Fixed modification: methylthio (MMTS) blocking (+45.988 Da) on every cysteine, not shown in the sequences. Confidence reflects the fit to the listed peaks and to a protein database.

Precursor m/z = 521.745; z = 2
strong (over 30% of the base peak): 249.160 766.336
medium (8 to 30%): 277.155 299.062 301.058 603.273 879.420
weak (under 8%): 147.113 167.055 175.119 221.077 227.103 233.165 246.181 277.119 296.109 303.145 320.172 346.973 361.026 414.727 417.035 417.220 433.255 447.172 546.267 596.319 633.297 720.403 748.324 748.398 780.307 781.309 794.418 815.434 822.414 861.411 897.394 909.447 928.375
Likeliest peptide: YLYRPESD (confident, 99%)
Formula: C47H67N11O16 | Calculated monoisotopic mass: 1041.4767 Da | Cleavages seen: 6 of 7 | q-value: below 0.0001
Explained peaks: 766.336 [y(6)]; 249.160 [a(2)]; 879.420 [y(7)]; 277.155 [b(2)]; 603.273 [y(5)]; 822.414 [b(6)]; 447.172 [y(4)]; 221.077 [y(2)]; 748.324 [y(6)-18]; 596.319 [b(4)]; 320.172 [int(YR)]; 227.103 [int(PE)]; 794.418 [a(6)]; 546.267 [int(YRPE)]; 909.447 [b(7)]; 861.411 [y(7)-18]; 433.255 [int(LYR)]

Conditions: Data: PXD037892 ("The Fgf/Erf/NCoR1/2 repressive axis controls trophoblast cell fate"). The sample material stems from Mus musculus. Experimental condition: strain: TSGFP trophoblast stem cell line; material: trophoblast stem cells; genotype: Tbl1x-3xFlag overexpression; treatment: PD0325901; dose: 3 µM; extract: anti-FLAG co-immunoprecipitation of nuclear extract, on-bead digest; method: Orbitrap Fusion Lumos. The enzyme used for digestion was trypsin. Spectra were acquired by HCD fragmentation.